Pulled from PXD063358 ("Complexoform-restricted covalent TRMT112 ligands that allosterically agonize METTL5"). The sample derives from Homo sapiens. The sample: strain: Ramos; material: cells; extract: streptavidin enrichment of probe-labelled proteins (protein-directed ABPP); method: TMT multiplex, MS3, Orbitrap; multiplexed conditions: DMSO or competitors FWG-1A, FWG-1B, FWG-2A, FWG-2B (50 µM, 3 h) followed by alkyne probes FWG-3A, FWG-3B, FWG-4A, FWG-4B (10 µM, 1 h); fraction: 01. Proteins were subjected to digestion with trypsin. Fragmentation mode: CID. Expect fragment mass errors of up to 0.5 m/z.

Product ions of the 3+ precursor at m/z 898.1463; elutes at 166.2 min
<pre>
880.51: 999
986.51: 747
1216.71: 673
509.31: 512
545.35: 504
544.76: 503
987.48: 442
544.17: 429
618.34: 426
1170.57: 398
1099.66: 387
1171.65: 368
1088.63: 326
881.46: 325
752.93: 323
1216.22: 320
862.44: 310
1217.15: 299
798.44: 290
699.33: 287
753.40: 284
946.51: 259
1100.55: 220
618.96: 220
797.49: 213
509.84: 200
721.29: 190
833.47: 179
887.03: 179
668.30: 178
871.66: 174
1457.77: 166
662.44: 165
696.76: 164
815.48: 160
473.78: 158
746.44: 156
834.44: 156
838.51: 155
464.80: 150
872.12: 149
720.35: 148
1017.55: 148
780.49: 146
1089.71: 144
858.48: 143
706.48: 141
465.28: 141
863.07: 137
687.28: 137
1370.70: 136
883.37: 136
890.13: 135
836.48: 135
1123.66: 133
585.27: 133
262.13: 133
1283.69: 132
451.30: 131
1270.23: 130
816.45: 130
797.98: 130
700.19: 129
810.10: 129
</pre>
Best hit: (tmtpro)-DVLNSIAAFSSIAISTVNHADSR 0.99
Modifications: a TMTpro tag on the N-terminus; Intensity explained: 47%; Bonds covered: 15 of 22; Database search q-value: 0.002; From protein: Dedicator of cytokinesis protein 10 (DOCK10, Q96BY6); Residues: 1265-1287; Measured neutral mass: 2691.417 Da; Order taken from the database: D1-N4, S15-T16, H19-D21, S22-R23
Marked peaks: 262.13 y2, 509.31 b7^2+, 585.27 y5, 618.34 b9^2+, 699.33 y6, 700.19 y6 iso1, 746.44 b4, 752.93 b12-H2O^2+, 780.49 y7-H2O, 797.49 b13^2+, 798.44 y7, 815.48 b5-H2O, 833.47 b5, 838.51 y16^2+, 946.51 b6, 986.51 y9, 987.48 y9 iso1, 1017.55 b7, 1088.63 b8, 1089.71 b8 iso1, 1099.66 y10, 1100.55 y10 iso1, 1170.57 y11, 1171.65 y11 iso1, 1216.22 b21^2+, 1283.69 y12, 1370.70 y13, 1457.77 y14